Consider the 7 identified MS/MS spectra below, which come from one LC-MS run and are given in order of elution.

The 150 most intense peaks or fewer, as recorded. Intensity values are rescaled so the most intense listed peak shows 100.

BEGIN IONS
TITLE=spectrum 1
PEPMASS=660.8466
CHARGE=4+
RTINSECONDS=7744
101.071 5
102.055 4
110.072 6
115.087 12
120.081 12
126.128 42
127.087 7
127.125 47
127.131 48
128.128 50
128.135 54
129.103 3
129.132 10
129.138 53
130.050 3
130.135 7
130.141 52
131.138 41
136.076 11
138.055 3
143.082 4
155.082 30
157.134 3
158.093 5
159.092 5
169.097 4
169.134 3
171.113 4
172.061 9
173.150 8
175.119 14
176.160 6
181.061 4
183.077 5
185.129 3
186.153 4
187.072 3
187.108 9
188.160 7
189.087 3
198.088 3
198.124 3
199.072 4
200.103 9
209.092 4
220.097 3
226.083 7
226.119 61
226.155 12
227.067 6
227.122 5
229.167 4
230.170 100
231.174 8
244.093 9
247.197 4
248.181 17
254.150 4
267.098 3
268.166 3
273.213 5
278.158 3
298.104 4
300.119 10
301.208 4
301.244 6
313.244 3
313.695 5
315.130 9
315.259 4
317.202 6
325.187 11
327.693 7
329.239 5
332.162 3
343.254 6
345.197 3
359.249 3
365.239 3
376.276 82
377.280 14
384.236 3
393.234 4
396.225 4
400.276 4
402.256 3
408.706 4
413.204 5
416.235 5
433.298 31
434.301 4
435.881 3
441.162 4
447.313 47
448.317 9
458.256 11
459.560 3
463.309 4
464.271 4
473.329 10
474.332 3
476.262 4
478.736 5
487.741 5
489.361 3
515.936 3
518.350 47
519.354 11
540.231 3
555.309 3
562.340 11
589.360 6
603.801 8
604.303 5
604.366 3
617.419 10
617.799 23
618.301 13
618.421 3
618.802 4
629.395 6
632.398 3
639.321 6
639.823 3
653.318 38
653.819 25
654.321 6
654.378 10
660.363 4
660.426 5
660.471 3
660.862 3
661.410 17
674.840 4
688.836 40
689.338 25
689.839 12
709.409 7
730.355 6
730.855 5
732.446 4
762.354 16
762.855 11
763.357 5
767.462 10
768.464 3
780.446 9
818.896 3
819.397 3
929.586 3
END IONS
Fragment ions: tag ion 230.17 | y1+ 376.28 | reporter 128.14 | reporter 129.14 | reporter 130.14 | reporter 128.13 | reporter 127.13 | y3+ 518.35 | reporter 127.13 | y2+ 447.31 | reporter 126.13 | reporter 131.14 | b11++ 688.84 | b10++ 653.32 | b10++ isotope 653.82 | b11++ isotope 689.34 | b9++ 617.80 | b12++ 762.35 | y1+ isotope 377.28 | b9++ isotope 618.30 | b11++ 2nd isotope 689.84 | y3+ isotope 519.35 | imm Y 136.08 | b12++ isotope 762.86 | reporter 129.13 | y4+ 617.42 | internal AQD 315.13 | y2+ isotope 448.32 | tag ion isotope 231.17 | reporter 130.14 | b10++ 2nd isotope 654.32 | b12++ 2nd isotope 763.36 | imm Q 101.07 | b2+ 416.24 | a1+ 273.21 | b7++ 487.74 | b7-H2O++ 478.74 | b9++ 2nd isotope 618.80 | b5++ 408.71 | b1+ 301.21 | y5+ 732.45 | imm E 102.06 | y4+ isotope 618.42 | y1-NH3+ 359.25 | internal PYA 332.16 | b13++ 818.90 | b3-NH3+ 555.31 | b3-NH3++ 278.16 | b13++ isotope 819.40
Candidates, best first:
* (tmt)-ADRDEASPYAAM(ox)LAAQDVAAK(tmt) selected as M+2 [99%]
Modifications: a TMT 6/10/11-plex tag on the N-terminus, oxidation on M12 and a TMT 6/10/11-plex tag on K21
Molecular formula: C107[13C]8H186N28[15N]2O38S
Intensity explained: 61%
Cleavages seen: 14 of 20

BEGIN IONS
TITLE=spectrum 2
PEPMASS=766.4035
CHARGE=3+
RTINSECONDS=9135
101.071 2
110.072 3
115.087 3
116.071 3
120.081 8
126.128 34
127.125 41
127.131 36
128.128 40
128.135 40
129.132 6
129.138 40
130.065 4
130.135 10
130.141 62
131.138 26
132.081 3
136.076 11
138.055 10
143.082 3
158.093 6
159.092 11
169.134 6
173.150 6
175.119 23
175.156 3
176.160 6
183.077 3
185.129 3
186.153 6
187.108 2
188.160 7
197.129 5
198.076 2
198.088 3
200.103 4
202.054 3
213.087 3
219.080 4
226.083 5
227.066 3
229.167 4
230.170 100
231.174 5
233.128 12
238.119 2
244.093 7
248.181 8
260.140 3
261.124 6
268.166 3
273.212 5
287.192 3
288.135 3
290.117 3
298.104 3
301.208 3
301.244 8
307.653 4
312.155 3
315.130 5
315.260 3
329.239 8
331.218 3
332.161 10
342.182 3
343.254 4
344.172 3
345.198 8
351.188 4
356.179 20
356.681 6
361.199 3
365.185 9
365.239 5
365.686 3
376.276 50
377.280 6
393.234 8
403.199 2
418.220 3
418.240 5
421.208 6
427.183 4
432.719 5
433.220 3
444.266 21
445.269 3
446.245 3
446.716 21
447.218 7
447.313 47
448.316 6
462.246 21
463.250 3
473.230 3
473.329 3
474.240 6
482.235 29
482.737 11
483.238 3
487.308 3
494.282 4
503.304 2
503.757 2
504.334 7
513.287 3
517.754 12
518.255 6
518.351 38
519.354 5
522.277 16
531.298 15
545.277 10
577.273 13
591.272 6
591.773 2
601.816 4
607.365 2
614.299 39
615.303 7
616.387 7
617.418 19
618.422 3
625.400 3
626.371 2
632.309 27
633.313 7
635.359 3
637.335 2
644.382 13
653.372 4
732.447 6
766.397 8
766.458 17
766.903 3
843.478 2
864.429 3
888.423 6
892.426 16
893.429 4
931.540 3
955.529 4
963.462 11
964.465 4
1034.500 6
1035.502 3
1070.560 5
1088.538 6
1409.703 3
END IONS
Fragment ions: tag ion 230.17 | reporter 130.14 | y1+ 376.28 | y2+ 447.31 | reporter 127.13 | reporter 128.13 | reporter 128.14 | reporter 129.14 | b4-H2O+ 614.30 | y3+ 518.35 | reporter 127.13 | reporter 126.13 | b4+ 632.31 | reporter 131.14 | y4+ 617.42 | b6+ 892.43 | imm Y 136.08 | b7+ 963.46 | internal PYA 332.16 | reporter 130.14 | b3+ 545.28 | b1+ 345.20 | b4+ isotope 633.31 | b4-H2O+ isotope 615.30 | reporter 129.13 | b8+ 1034.50 | b2+ 474.24 | y1+ isotope 377.28 | y5+ 732.45 | y2+ isotope 448.32 | y3+ isotope 519.35 | internal AQD 315.13 | tag ion isotope 231.17 | b7+ isotope 964.47 | b6+ isotope 893.43 | y7+ 931.54 | y4+ isotope 618.42 | internal AAM(ox) 290.12 | a6+ 864.43 | a2+ 446.25 | b8+ isotope 1035.50 | imm Q 101.07 | internal PYAA 403.20 | y6-NH3+ 843.48
Candidates, best first:
* (tmt)-DEASPYAAM(ox)LAAQDVAAK(tmt) selected as M+1 [99%]
Modifications: a TMT 6/10/11-plex tag on the N-terminus, oxidation on M9 and a TMT 6/10/11-plex tag on K18
Molecular formula: C94[13C]8H164N22[15N]2O33S
Intensity explained: 56%
Cleavages seen: 13 of 17

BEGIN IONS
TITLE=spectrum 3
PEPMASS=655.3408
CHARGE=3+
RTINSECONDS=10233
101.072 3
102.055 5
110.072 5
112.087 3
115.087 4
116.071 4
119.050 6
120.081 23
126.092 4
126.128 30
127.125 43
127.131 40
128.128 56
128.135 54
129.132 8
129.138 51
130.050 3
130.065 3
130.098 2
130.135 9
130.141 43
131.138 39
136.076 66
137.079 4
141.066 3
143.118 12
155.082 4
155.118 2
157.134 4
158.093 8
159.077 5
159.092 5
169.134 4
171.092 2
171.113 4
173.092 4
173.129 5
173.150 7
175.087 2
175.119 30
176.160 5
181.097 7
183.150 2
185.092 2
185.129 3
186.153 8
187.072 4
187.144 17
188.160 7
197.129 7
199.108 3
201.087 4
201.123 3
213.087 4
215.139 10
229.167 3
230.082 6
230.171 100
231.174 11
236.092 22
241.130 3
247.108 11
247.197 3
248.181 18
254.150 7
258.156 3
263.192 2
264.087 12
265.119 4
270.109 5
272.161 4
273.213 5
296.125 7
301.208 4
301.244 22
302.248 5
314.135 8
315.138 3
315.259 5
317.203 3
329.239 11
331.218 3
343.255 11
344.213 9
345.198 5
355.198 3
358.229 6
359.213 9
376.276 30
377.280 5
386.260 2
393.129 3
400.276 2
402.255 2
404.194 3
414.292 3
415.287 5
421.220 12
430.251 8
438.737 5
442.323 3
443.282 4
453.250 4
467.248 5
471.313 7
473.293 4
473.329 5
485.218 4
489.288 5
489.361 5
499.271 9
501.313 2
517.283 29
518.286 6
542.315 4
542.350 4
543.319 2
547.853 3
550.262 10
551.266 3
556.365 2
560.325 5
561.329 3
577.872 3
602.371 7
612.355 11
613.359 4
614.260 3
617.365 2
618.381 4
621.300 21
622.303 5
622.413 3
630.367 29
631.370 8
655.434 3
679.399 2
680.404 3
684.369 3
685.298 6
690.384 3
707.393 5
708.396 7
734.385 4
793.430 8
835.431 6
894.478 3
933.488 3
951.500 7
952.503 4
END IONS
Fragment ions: tag ion 230.17 | imm Y 136.08 | reporter 128.13 | reporter 128.14 | reporter 129.14 | reporter 130.14 | reporter 127.13 | reporter 127.13 | reporter 131.14 | y1+ 175.12 | reporter 126.13 | b4+ 630.37 | b3+ 517.28 | y5-CH4SO+ 621.30 | y3-CH4SO+ 421.22 | tag ion isotope 231.17 | b4-H2O+ 612.36 | y4-CH4SO+ 550.26 | reporter 130.14 | b1+ 359.21 | b3-H2O+ 499.27 | b2+ 430.25 | reporter 129.13 | b4+ isotope 631.37 | y1-NH3+ 158.09 | b5+ 793.43 | b7+ 951.50 | a4+ 602.37 | internal ASI-H2O 254.15 | y7-CH4SO+ 835.43 | b3+ isotope 518.29 | y5+ 685.30 | y5-CH4SO+ isotope 622.30 | imm E 102.06 | a3+ 489.29 | y6-CH4SO+ 734.39 | imm Y isotope 137.08 | internal ASI 272.16 | y3+ 485.22 | b7+ isotope 952.50 | b4-H2O+ isotope 613.36 | b6+ 894.48 | b7-H2O+ 933.49 | a1+ 331.22 | y2-CH4SO+ 258.16 | y4+ 614.26 | imm R-NH3 112.09 | y4-CH4SO+ isotope 551.27 | a2+ 402.26
Candidates, best first:
* (tmt)-EASIYTGITLAEYM(ox)R selected as M+1 [99%]
Modifications: a TMT 6/10/11-plex tag on the N-terminus and oxidation on M14
Molecular formula: C84[13C]4H140N19[15N]O28S
Intensity explained: 60%
Cleavages seen: 11 of 14

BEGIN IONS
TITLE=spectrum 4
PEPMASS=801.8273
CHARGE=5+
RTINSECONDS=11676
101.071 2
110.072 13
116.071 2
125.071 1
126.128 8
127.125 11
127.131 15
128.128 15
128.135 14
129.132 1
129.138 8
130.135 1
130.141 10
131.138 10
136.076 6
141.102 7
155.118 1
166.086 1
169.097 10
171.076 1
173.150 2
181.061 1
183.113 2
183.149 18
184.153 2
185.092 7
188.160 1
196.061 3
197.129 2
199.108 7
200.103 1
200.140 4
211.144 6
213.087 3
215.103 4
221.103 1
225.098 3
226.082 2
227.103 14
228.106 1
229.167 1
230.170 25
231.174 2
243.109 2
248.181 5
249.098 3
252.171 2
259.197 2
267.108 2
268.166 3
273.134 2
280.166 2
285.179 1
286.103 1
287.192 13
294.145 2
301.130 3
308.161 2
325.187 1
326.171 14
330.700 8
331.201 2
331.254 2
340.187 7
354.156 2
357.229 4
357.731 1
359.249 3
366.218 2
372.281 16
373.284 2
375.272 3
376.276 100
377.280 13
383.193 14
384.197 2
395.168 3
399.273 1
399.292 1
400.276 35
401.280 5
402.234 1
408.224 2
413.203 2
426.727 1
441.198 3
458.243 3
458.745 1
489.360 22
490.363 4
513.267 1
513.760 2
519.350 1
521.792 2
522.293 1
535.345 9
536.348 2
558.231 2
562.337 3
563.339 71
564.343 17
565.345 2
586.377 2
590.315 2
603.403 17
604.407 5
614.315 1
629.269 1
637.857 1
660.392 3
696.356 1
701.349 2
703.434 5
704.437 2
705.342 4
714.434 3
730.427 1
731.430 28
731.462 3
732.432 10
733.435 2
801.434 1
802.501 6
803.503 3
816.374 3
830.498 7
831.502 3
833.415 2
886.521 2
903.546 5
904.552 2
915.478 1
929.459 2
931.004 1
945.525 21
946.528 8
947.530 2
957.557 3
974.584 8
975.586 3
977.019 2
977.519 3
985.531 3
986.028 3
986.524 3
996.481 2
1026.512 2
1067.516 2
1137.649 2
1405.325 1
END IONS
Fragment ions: y1+ 376.28 | b3+ 563.34 | b2+ 400.28 | b5+ 731.43 | tag ion 230.17 | y2+ 489.36 | b7+ 945.53 | internal PL-CO 183.15 | y3+ 603.40 | b3+ isotope 564.34 | a2+ 372.28 | reporter 127.13 | reporter 128.13 | reporter 128.14 | internal PE 227.10 | internal PAVD 383.19 | internal DPL 326.17 | b1+ 287.19 | y1+ isotope 377.28 | imm H 110.07 | reporter 127.13 | internal PA 169.10 | reporter 130.14 | reporter 131.14 | b5+ isotope 732.43 | a3+ 535.35 | b7+ isotope 946.53 | reporter 126.13 | reporter 129.14 | y7+ 974.58 | internal DP-CO 185.09 | internal PE-CO 199.11 | internal PA-CO 141.10 | internal PEI 340.19 | b6+ 830.50 | a6+ 802.50 | imm Y 136.08 | internal PL 211.14 | y6+ 903.55 | a5+ 703.43 | y3+ isotope 604.41 | b2+ isotope 401.28 | y2+ isotope 490.36 | internal VD 215.10 | b6+ isotope 831.50 | y16++ 2nd isotope 986.52 | internal HY 301.13 | internal DP 213.09 | y1-NH3+ 359.25 | y16++ isotope 986.03 | y4+ 731.46 | y7+ isotope 975.59 | y4-NH3+ 714.43 | internal DPLD 441.20 | internal PAV 268.17 | y16++ 985.53 | y16-NH3++ isotope 977.52 | internal EH-H2O 249.10 | a6+ isotope 803.50 | b4+ 660.39 | y7-NH3+ 957.56 | internal GAEH 395.17 | y16-NH3++ 977.02 | b5+ 2nd isotope 733.44 | b3+ 2nd isotope 565.35 | y8+ 1137.65 | internal HY-CO 273.13 | y3-NH3+ 586.38 | internal EH 267.11 | imm Q 101.07 | internal PAVD isotope 384.20 | tag ion isotope 231.17 | y6+ isotope 904.55 | a5+ isotope 704.44 | a2+ isotope 373.28 | internal PLDS 413.20 | a3+ isotope 536.35 | internal QN 243.11 | internal PL-CO isotope 184.15 | b7+ 2nd isotope 947.53 | y6-NH3+ 886.52 | a1+ 259.20 | internal AQ 200.10 | reporter 129.13 | reporter 130.14 | internal PE isotope 228.11 | y9++ 637.86
Candidates, best first:
* (tmt)-GIYPAVDPLDSTSTM(ox)LQPEIVGAEHYATAQNIK(tmt) selected as M+1 [85%]
Modifications: a TMT 6/10/11-plex tag on the N-terminus, oxidation on M15 and a TMT 6/10/11-plex tag on K33
Molecular formula: C172[13C]8H285N41[15N]2O57S
Intensity explained: 86%
Cleavages seen: 16 of 32

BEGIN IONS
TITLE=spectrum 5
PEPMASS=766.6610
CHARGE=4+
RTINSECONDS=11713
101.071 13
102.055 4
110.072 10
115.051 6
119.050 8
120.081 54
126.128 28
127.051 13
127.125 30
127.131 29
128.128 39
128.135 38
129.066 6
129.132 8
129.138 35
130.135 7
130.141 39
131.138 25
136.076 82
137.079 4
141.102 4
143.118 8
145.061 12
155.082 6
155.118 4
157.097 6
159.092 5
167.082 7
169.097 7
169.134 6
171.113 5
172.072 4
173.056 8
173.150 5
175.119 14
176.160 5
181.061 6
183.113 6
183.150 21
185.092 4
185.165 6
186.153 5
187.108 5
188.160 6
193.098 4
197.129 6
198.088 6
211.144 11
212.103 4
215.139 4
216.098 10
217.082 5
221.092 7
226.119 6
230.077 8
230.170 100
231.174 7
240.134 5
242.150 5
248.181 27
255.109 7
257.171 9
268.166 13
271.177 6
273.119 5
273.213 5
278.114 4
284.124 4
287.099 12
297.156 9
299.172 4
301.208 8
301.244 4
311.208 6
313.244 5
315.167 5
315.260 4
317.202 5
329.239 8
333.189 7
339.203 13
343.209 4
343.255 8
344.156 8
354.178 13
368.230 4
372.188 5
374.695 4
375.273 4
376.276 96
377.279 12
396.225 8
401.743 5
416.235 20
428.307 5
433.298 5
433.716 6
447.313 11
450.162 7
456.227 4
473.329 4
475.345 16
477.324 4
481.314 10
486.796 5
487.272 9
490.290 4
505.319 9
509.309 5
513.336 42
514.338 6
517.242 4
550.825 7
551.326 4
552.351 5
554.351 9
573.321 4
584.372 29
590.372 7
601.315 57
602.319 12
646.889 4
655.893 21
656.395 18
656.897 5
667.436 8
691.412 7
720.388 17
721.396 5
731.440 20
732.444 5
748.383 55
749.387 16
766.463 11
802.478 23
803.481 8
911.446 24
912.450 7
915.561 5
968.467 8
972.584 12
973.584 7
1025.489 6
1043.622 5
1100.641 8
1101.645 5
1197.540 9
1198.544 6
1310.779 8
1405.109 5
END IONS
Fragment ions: tag ion 230.17 | y1+ 376.28 | imm Y 136.08 | b4+ 601.32 | b5+ 748.38 | imm F 120.08 | y2+ 513.34 | reporter 130.14 | reporter 128.13 | reporter 128.14 | reporter 129.14 | reporter 127.13 | reporter 127.13 | y3+ 584.37 | reporter 126.13 | reporter 131.14 | b6+ 911.45 | y5+ 802.48 | internal PL-CO 183.15 | y11++ 655.89 | y4+ 731.44 | b2+ 416.24 | y11++ isotope 656.40 | a5+ 720.39 | b5+ isotope 749.39 | y5+++ 268.17 | internal APLG 339.20 | internal GS-H2O 127.05 | imm Q 101.07 | y7+ 972.58 | internal GGN(deam)G 287.10 | internal GS 145.06 | b4+ isotope 602.32 | y1+ isotope 377.28 | internal PL 211.14 | internal SQ 216.10 | imm H 110.07 | b3+ 487.27 | b10+ 1197.54 | internal QAP 297.16 | y2++ 257.17 | b1+ 301.21 | y9+ 1100.64 | internal PLGAG 396.23 | internal GI-CO 143.12 | internal GN(deam) 173.06 | y11+ 1310.78 | internal GSQA 344.16 | internal GGN(deam) 230.08 | y5+ isotope 803.48 | reporter 129.13 | b7+ 968.47 | b6+ isotope 912.45 | y9++ 550.83 | tag ion isotope 231.17 | reporter 130.14 | y7+ isotope 973.58 | internal GSQ-H2O 255.11 | internal AP 169.10 | internal YG 221.09 | y12++ 691.41 | internal VG 157.10 | b8+ 1025.49 | b10+ isotope 1198.54 | internal GA 129.07 | internal GG 115.05 | y2+ isotope 514.34 | internal SQ-H2O 198.09 | internal GI 171.11 | internal GSQ 273.12 | internal VGSQ 372.19 | y5++ 401.74 | a5+ isotope 721.40 | internal LGA 242.15 | y4+ isotope 732.44 | y11++ 2nd isotope 656.90 | y7++ 486.80 | internal PLGAGI 509.31 | a1+ 273.21 | y8+ 1043.62 | y9+ isotope 1101.65 | y6+ 915.56 | a4+ 573.32 | internal LGAG 299.17 | imm Y isotope 137.08 | y9++ isotope 551.33 | internal YG-CO 193.10 | internal AP-CO 141.10 | internal YGG 278.11
Candidates, best first:
* (tmt)-ADANFYGGN(deam)GIVGSQAPLGAGIAFAHK(tmt) selected as M+1 [90%]
Modifications: a TMT 6/10/11-plex tag on the N-terminus, deamidation on N9 and a TMT 6/10/11-plex tag on K27
Molecular formula: C133[13C]8H214N34[15N]2O40
Intensity explained: 78%
Cleavages seen: 20 of 26

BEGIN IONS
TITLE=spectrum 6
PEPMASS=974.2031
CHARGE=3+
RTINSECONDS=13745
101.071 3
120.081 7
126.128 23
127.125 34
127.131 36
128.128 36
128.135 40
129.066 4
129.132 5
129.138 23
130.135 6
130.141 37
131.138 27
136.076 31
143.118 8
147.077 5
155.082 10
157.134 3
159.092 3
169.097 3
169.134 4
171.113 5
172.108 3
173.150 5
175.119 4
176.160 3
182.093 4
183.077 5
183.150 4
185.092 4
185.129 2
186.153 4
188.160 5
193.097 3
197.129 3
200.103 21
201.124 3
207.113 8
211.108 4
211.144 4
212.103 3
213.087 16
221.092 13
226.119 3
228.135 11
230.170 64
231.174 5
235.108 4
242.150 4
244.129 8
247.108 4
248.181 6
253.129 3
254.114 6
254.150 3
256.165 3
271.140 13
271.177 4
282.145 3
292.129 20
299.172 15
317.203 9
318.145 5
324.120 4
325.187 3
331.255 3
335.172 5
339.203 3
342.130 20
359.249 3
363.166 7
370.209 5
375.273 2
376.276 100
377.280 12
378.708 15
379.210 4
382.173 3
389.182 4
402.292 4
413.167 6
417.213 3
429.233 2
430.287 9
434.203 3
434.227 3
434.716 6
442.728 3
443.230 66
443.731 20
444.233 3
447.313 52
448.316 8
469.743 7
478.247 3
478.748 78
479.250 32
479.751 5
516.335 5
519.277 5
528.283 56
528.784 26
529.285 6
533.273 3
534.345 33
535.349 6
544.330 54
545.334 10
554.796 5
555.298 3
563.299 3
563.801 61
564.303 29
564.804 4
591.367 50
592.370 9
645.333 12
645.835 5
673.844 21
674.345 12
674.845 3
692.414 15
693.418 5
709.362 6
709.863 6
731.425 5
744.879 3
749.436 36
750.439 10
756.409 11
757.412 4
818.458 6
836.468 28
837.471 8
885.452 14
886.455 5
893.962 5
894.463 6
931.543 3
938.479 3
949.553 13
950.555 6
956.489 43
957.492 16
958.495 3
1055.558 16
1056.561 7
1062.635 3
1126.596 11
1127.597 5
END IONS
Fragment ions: y1+ 376.28 | tag ion 230.17 | b3+ 544.33 | y2+ 447.31 | y4+ 591.37 | b7+ 956.49 | reporter 128.14 | reporter 130.14 | y6+ 749.44 | reporter 128.13 | reporter 127.13 | reporter 127.13 | y3+ 534.35 | imm Y 136.08 | y7+ 836.47 | reporter 131.14 | reporter 126.13 | reporter 129.14 | internal QA 200.10 | internal AYG 292.13 | internal PDE 342.13 | b8+ 1055.56 | internal PD 213.09 | b7+ isotope 957.49 | y5+ 692.41 | internal AVQ 299.17 | b6+ 885.45 | internal YG 221.09 | internal QAA 271.14 | y8+ 949.55 | y1+ isotope 377.28 | b9+ 1126.60 | internal IN 228.14 | b5+ 756.41 | b3+ isotope 545.33 | y6+ isotope 750.44 | y4+ isotope 592.37 | b2+ 430.29 | b1+ 317.20 | y2+ isotope 448.32 | y7+ isotope 837.47 | internal AV-CO 143.12 | internal AY-CO 207.11 | b8+ isotope 1056.56 | internal AYGA 363.17 | y8+ isotope 950.56 | y7-H2O+ 818.46 | internal PDEA 413.17 | y3+ isotope 535.35 | reporter 130.14 | b9+ isotope 1127.60 | y5+ isotope 693.42 | y6-H2O+ 731.43 | internal AAVQ 370.21 | reporter 129.13 | tag ion isotope 231.17 | internal AV 171.11 | a3+ 516.34 | b6+ isotope 886.46 | internal AY 235.11 | internal AVA 242.15 | a2+ 402.29 | internal PD-CO 185.09 | internal PDE-H2O 324.12 | b5+ isotope 757.41 | internal GA 129.07 | imm Q 101.07 | internal LS 201.12 | y1-NH3+ 359.25 | internal INP 325.19 | y8-H2O+ 931.54 | internal NP 212.10 | internal AAI 256.17 | internal AI-CO 157.13 | b7-H2O+ 938.48 | b7+ 2nd isotope 958.50 | internal QA-CO 172.11 | internal YG-CO 193.10 | y9+ 1062.64 | internal AI 185.13
Candidates, best first:
* (tmt)-SINPDEAVAYGAAVQAAILSGTGSAK(tmt) selected as M+1 [99%]
Modifications: a TMT 6/10/11-plex tag on the N-terminus and a TMT 6/10/11-plex tag on K26
Molecular formula: C122[13C]8H213N31[15N]2O42
Intensity explained: 65%
Cleavages seen: 17 of 25

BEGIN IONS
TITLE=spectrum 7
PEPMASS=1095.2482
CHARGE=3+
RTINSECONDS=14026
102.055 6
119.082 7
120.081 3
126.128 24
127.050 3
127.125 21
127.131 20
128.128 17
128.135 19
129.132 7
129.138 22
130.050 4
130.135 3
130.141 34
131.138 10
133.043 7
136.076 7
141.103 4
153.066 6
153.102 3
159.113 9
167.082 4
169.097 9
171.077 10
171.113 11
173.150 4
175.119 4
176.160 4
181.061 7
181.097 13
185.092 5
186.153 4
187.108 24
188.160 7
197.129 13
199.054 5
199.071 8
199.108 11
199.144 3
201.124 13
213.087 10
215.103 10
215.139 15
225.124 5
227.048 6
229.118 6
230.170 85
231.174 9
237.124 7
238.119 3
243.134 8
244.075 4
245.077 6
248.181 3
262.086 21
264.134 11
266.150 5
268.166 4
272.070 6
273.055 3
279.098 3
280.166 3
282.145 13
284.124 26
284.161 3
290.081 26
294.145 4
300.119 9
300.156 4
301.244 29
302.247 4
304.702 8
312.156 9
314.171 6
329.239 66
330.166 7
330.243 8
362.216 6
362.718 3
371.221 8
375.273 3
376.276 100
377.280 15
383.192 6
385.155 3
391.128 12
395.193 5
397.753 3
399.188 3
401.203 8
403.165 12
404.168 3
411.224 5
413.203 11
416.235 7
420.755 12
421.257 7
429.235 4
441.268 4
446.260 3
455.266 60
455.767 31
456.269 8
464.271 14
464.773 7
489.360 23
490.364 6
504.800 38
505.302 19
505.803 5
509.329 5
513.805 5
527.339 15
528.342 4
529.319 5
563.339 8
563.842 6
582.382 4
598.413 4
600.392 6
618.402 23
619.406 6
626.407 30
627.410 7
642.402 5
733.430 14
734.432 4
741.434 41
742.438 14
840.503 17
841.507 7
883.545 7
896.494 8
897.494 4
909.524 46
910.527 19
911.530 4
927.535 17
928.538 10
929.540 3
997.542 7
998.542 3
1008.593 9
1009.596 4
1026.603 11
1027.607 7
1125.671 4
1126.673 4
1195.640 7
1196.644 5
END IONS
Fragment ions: y1+ 376.28 | tag ion 230.17 | b1+ 329.24 | b7-H2O+ 909.52 | b5+ 741.43 | reporter 130.14 | b4+ 626.41 | a1+ 301.24 | reporter 126.13 | y2+ 489.36 | y3+ 618.40 | reporter 129.14 | reporter 127.13 | reporter 127.13 | reporter 128.14 | b7-H2O+ isotope 910.53 | b7+ 927.54 | reporter 128.13 | b6+ 840.50 | b3+ 527.34 | y1+ isotope 377.28 | b5+ isotope 742.44 | y4+ 733.43 | internal TPT-H2O 282.15 | internal C(cam)EL 403.17 | internal TC(cam)E 391.13 | b8+ 1026.60 | internal PTVD 413.20 | b7+ isotope 928.54 | reporter 131.14 | internal DLT-H2O 312.16 | b8-H2O+ 1008.59 | tag ion isotope 231.17 | y5+ 896.49 | internal VDVS 401.20 | b1+ isotope 330.24 | internal DLT 330.17 | reporter 129.13 | imm Y 136.08 | b8+ isotope 1027.61 | b6+ isotope 841.51 | b4+ isotope 627.41 | y8+ 1195.64 | imm C(cam) 133.04 | y6+ 997.54 | y3+ isotope 619.41 | y2+ isotope 490.36 | imm E 102.06 | internal VDV 314.17 | y3-H2O+ 600.39 | y8+ isotope 1196.64 | b3-H2O+ 509.33 | b9+ 1125.67 | b8-H2O+ isotope 1009.60 | a4+ 598.41 | b7-H2O+ 2nd isotope 911.53 | a1+ isotope 302.25 | b3+ isotope 528.34 | internal VDLT 429.24 | y5+ isotope 897.49 | y4+ isotope 734.43 | b9+ isotope 1126.67 | internal TPT 300.16 | y6+ isotope 998.54 | reporter 130.14 | b7+ 2nd isotope 929.54 | internal C(cam)EL isotope 404.17 | internal C(cam)EL-H2O 385.16
Candidates, best first:
* (tmt)-VPTVDVSVVDLTC(cam)ELETPTTYDEIK(tmt) selected as M+2 [99%]
Modifications: a TMT 6/10/11-plex tag on the N-terminus, carbamidomethylation on C13 and a TMT 6/10/11-plex tag on K25
Molecular formula: C139[13C]8H239N29[15N]2O50S
Intensity explained: 58%
Cleavages seen: 15 of 24

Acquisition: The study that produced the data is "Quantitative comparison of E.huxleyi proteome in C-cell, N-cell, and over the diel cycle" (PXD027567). The sample under study is from Emiliania huxleyi. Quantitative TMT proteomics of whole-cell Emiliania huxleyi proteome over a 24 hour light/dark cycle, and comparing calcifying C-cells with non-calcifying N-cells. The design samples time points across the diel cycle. Protein cleavage by trypsin. Instrument = Q Exactive HF; fragmentation = HCD.